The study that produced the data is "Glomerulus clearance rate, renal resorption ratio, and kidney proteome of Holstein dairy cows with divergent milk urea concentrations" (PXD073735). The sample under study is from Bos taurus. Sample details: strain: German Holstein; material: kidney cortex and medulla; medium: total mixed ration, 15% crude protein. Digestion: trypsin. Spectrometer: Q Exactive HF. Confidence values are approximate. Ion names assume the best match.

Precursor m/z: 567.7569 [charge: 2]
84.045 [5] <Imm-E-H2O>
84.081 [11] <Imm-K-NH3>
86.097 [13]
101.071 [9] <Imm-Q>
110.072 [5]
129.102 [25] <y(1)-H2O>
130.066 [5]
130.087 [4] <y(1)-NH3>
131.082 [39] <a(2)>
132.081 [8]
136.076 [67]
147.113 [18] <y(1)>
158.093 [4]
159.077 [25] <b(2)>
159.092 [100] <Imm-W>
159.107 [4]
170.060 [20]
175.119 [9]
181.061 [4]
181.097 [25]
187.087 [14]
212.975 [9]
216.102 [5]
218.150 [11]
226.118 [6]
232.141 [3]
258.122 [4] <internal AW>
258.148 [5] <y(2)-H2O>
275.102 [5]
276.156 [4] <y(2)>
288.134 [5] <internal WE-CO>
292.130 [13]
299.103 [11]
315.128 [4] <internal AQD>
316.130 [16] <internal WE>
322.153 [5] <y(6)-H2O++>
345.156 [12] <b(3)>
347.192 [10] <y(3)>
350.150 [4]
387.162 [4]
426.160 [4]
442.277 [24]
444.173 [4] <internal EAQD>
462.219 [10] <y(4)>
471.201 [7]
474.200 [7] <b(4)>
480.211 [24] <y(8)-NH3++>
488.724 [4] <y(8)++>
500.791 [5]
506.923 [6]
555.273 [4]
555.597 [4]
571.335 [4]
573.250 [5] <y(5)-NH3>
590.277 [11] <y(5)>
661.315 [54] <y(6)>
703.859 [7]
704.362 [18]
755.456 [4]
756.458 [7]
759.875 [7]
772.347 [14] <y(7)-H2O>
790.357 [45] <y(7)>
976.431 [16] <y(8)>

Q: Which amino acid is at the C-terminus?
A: The residue is lysine (K).

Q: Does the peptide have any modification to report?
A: No reportable modification.

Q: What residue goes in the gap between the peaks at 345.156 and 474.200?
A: Gap: 129.044 | Match: glutamate (E) | Residue mass: 129.043

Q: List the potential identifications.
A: SAWEAQDAEK [99%]

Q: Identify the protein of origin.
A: NADH dehydrogenase [ubiquinone] 1 alpha subcomplex subunit 10, mitochondrial (NDUFA10, P34942), residues 247 to 256.

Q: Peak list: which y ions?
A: y1, y2, y3, y4, y5, y6, y7 and y8.

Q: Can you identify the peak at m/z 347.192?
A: The ion at m/z 347.192 is y(3), corresponding to the last 3 residues (AEK), charge 1+.